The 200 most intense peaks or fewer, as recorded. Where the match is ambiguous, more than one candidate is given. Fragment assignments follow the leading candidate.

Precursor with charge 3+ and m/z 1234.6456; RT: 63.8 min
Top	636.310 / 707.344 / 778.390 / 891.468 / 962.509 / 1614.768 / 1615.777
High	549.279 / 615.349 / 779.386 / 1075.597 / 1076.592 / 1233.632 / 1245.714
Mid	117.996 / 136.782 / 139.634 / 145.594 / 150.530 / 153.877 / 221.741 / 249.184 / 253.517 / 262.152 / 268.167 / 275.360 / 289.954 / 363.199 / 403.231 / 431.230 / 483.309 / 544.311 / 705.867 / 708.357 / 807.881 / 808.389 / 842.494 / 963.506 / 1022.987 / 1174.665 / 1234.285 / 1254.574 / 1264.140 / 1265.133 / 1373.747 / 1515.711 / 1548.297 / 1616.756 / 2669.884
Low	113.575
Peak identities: 707.34 = y6, 778.39 = y7, 962.51 = y9, 891.47 = y8, 636.31 = y5, 1075.60 = y10, 615.35 = int(PGLYIA), 1245.71 = y12, 549.28 = y4, 779.39 = y7 isotope, 1076.59 = y10 isotope, 1174.67 = y11, 963.51 = y9 isotope, 1373.75 = y13, 431.23 = int(PGLY), 544.31 = int(PGLYI), 262.15 = y2, 363.20 = y3, 268.17 = int(PGL)
Ranked matches:
- [Acetyl]-EYLAEIMFESFNVPGLYIAVQAVLALAASWTSR (highly likely, 90%)
Elemental formula: C173H261N39O49S; Protein match: Actin-related protein 3B (ACTR3B, Q9P1U1); Organism: Homo sapiens; Measured neutral mass: 3700.915 Da; Order not fixed by the main ion series: E1-V20, S32-R33

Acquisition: This sample is of Homo sapiens origin. Digested with trypsin. Fragmentation used: HCD.